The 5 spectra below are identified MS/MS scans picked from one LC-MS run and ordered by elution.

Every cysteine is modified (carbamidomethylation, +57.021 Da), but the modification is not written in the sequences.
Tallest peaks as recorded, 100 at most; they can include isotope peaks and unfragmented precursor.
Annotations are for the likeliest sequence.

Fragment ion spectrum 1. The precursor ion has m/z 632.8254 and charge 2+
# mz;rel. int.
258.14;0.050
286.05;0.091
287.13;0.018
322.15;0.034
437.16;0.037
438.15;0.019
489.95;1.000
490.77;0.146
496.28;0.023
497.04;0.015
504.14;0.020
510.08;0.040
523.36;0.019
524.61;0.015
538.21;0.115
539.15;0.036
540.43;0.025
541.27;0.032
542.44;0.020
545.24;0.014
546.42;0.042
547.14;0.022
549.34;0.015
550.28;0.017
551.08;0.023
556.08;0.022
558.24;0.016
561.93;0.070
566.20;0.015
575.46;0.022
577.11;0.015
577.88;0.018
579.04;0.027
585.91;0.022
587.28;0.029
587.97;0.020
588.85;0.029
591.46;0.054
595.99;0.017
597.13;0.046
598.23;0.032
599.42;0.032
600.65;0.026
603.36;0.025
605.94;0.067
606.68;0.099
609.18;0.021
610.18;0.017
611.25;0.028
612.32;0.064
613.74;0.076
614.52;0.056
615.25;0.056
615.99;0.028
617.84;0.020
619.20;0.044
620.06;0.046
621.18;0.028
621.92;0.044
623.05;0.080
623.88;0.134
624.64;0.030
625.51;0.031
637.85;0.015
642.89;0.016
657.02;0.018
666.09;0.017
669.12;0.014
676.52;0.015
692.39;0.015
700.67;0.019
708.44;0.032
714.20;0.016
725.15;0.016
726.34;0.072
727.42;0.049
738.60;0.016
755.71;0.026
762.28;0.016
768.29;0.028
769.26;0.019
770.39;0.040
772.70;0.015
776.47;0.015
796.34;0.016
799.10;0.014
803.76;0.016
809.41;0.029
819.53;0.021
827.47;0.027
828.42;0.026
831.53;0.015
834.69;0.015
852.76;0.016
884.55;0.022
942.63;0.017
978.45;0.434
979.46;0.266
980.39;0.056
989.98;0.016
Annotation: 489.95 is y8^2 | 978.45 is y8 | 979.46 is y8 isotope | 538.21 is y4 | 286.05 is b3 | 623.05 is p-18^2 | 726.34 is b7 | 258.14 is a3 | 619.20 is y5-18 | 437.16 is y3 | 539.15 is y4 isotope | 322.15 is y2 | 809.41 is b8-18 | 768.29 is y6 | 827.47 is b8 | 496.28 is b5 | 609.18 is b6-18
Likeliest peptide: DGLPLMVTDFR picked at isotope +1 (98%)
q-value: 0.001
Order taken from the database: D1-L3, P4-L5, M6-V7, F10-R11

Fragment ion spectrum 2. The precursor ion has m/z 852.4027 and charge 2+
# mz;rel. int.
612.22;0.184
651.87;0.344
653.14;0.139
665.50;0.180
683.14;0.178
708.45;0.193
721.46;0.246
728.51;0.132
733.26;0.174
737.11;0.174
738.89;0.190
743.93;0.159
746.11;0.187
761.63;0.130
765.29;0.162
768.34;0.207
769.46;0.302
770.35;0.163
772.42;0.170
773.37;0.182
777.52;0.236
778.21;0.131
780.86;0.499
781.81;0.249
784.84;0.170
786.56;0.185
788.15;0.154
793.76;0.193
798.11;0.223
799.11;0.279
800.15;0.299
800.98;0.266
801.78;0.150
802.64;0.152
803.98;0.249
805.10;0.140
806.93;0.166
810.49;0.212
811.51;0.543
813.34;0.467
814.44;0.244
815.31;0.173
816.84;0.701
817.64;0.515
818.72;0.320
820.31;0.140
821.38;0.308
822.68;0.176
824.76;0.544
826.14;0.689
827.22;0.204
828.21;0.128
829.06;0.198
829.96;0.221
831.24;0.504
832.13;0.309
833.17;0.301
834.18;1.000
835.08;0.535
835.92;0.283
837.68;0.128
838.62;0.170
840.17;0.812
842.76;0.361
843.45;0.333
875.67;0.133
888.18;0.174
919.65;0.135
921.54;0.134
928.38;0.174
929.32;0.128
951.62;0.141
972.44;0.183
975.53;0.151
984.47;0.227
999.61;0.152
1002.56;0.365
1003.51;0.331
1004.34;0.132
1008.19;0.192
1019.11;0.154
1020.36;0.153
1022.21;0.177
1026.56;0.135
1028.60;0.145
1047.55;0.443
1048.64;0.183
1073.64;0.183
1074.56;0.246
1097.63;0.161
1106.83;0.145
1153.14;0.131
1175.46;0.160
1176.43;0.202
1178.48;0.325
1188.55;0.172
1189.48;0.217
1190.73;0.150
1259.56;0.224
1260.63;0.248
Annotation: 1002.56 is y8 | 842.76 is p-18^2 | 1259.56 is y11 | 612.22 is b7-18 | 1073.64 is y9 | 1188.55 is y10 | 1020.36 is b11
Likeliest peptide: AGADEADAFGDLYLFK picked at isotope +1 (98%)
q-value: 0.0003
Order taken from the database: A1-E5, F9-D11, L12-K16

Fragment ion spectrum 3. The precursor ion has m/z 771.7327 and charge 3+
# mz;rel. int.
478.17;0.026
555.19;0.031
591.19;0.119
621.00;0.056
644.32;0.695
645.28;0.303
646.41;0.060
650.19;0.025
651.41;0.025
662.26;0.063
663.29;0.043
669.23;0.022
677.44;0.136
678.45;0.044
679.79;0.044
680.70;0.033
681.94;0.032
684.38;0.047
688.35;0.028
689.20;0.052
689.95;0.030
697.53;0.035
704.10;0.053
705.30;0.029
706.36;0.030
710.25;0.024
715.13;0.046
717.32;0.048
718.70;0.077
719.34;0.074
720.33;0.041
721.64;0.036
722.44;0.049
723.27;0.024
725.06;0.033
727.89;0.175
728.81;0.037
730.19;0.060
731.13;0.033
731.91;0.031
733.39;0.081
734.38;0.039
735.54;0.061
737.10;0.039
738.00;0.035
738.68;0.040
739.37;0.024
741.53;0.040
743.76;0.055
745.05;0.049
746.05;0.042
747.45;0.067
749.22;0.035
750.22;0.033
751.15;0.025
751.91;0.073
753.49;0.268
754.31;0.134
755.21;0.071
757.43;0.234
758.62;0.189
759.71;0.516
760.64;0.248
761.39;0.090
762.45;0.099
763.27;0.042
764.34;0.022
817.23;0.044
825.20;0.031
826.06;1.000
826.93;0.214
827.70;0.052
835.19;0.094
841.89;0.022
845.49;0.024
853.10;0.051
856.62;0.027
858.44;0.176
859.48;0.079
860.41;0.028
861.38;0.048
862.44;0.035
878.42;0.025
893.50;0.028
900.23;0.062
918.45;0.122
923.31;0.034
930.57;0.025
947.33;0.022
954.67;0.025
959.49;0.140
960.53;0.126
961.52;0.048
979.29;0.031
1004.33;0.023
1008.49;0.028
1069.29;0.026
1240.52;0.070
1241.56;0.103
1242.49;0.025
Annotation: 826.06 is y15^2 | 644.32 is y6 | 645.28 is y6 isotope | 757.43 is y7 | 858.44 is y8 | 727.89 is b14^2 | 959.49 is y9 | 677.44 is b13^2 | 918.45 is y17^2 | 591.19 is b6 | 835.19 is b16^2 | 733.39 is b8 | 859.48 is y8 isotope | 1240.52 is b12 | 662.26 is b7 | 734.38 is b8 isotope | 478.17 is b5 | 739.37 is y7-18
Likeliest peptide: FTASAIAACFAEITTIPLDTAK picked at isotope +1 (90%)
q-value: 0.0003
Order taken from the database: F1-A5, C9-E12, P17-K22

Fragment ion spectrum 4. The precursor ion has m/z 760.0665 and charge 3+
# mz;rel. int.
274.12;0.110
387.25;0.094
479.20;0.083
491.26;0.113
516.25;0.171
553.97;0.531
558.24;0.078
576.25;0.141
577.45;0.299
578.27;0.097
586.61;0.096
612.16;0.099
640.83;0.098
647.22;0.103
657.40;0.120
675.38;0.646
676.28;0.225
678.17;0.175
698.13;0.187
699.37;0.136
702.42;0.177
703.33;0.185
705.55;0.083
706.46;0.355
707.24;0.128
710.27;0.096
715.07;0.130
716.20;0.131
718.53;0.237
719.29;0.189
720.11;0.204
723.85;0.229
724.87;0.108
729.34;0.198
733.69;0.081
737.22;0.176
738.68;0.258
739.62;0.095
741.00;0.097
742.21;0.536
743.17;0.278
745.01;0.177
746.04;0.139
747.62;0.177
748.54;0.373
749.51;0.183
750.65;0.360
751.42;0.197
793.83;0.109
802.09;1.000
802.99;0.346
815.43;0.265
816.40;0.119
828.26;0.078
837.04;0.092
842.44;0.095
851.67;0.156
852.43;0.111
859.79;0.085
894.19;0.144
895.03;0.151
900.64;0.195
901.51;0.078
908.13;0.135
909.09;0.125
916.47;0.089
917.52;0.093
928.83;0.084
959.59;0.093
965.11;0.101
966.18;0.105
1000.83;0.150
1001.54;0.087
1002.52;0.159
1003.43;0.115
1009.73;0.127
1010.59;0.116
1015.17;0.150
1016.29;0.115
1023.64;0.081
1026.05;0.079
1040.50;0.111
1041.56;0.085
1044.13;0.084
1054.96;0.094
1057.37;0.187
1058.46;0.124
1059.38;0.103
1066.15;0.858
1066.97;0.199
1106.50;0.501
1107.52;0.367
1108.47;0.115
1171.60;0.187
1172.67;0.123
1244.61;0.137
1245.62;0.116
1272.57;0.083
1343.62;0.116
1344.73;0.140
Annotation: 802.09 is y14^2 | 1066.15 is b19^2 | 675.38 is b6 | 553.97 is y9^2 | 1106.50 is y9 | 1107.52 is y9 isotope | 676.28 is b6 isotope | 1171.60 is b11 | 851.67 is y15^2 | 1015.17 is y18^2 | 894.19 is b16^2 | 576.25 is b5 | 908.13 is y16^2 | 1009.73 is b18^2 or y8 | 1172.67 is b11 isotope | 657.40 is b6-18 | 491.26 is y4 | 586.61 is b11^2 | 828.26 is b15-18^2 | 558.24 is b5-18
Likeliest peptide: TFVDLVPANTLPEEFLCAIK picked at isotope +1 (99%)
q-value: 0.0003
Order taken from the database: T1-F2, V3-D4, P7-L11, P12-L16, C17-I19

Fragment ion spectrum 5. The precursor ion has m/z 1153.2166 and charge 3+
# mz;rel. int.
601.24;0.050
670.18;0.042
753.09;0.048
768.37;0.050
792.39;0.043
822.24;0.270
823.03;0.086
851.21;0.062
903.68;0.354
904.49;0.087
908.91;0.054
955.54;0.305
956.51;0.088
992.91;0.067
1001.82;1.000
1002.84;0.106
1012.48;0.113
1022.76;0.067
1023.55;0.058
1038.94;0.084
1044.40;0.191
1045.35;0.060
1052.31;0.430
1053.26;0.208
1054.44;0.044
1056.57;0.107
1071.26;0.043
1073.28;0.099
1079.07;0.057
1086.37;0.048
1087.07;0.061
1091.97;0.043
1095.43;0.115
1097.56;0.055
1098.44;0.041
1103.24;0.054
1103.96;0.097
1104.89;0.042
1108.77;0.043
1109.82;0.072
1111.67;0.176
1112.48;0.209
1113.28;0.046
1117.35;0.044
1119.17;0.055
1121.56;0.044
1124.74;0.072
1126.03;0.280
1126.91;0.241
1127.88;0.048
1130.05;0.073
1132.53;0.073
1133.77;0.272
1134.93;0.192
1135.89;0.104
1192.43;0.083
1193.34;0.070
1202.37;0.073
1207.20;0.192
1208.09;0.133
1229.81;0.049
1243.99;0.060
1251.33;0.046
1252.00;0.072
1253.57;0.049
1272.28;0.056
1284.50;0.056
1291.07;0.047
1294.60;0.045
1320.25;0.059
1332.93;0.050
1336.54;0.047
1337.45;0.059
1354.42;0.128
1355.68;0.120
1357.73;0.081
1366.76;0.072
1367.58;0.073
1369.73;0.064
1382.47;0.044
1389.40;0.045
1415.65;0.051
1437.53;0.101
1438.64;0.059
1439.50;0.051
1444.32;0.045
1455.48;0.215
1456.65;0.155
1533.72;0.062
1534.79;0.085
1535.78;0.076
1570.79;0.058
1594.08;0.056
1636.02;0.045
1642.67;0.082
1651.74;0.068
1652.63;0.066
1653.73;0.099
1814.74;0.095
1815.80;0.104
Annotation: 1001.82 is y18^2 | 1052.31 is y19^2 | 903.68 is y16^2 | 955.54 is y9 | 1133.77 is y20^2 | 822.24 is y15^2 | 1455.48 is b12 | 1207.20 is y21^2 | 1044.40 is b9 | 1456.65 is b12 isotope | 1354.42 is b11 | 1056.57 is y10 | 1815.80 is b15 isotope | 1437.53 is b12-18 | 1814.74 is b15 | 1357.73 is y23^2 | 1651.74 is b14 | 1652.63 is b14 isotope | 1533.72 is b27^2 | 1087.07 is b18^2 | 1045.35 is b9 isotope | 1337.45 is b11-17 | 1570.79 is y27^2 | 601.24 is y5 | 1336.54 is b11-18
Likeliest peptide: TTNPEEADWFYTPVYPTCDLTPSGLPLPFK picked at isotope +1 (90%)
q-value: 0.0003
Order taken from the database: T1-N3, P4-A7, D8-W9, P13-V14, P16-C18, D19-L20, P22-L25, P26-L27, P28-K30

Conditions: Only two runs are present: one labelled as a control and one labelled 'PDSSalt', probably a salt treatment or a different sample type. Peptides were produced with trypsin as the protease. Fragmentation | CID. MS2 resolution: low (0.5 m/z tolerance).